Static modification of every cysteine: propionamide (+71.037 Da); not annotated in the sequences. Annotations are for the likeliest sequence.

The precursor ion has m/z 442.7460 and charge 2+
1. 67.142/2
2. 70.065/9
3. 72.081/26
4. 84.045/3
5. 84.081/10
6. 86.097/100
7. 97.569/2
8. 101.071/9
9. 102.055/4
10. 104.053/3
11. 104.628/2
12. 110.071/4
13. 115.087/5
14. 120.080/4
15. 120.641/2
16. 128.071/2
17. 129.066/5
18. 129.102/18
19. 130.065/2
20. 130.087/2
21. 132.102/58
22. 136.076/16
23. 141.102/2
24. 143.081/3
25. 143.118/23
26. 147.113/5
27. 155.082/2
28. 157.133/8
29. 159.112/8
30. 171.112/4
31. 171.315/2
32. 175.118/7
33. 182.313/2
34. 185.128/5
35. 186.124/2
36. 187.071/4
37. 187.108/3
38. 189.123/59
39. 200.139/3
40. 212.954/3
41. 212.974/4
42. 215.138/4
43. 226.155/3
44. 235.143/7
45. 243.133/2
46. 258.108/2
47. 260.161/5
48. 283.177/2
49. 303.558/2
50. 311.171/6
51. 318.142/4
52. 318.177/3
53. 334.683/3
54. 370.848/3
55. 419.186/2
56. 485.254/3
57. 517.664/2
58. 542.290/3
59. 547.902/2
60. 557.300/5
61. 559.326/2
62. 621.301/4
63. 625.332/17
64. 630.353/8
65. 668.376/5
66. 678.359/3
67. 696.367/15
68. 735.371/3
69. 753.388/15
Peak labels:
- y1, 132.10
- y2, 189.12
- y3, 260.16
- b2, 226.16
- b3, 283.18
- b7, 625.33
- b8, 696.37
- b9, 753.39
- y2-H2O, 171.11
- b8-H2O, 678.36
- a8, 668.38
- int. AG-CO, 101.07
- int. AG, 129.07
- int. PG, 155.08
- int. GE, 187.07
- int. GEA, 258.11
- int. PGGV, 311.17
- imm P, 70.07
- imm V, 72.08
- imm E-H2O, 84.05
- imm K-NH3, 84.08
- imm L/I, 86.10
- imm E, 102.06
Interpretation: KPGGVGEAGL (near certain)
PTMs: none
Matched intensity: 64%
Bonds covered: 5 of 9
Protein: 1-acyl-sn-glycerol-3-phosphate acyltransferase alpha (AGPAT1, Q95JH2)
Species: Bos taurus

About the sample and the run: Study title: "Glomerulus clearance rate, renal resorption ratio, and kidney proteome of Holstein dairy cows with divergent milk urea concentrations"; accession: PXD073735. The sample is from Bos taurus. The protein sample was treated with trypsin for digestion. Instrument = Q Exactive HF.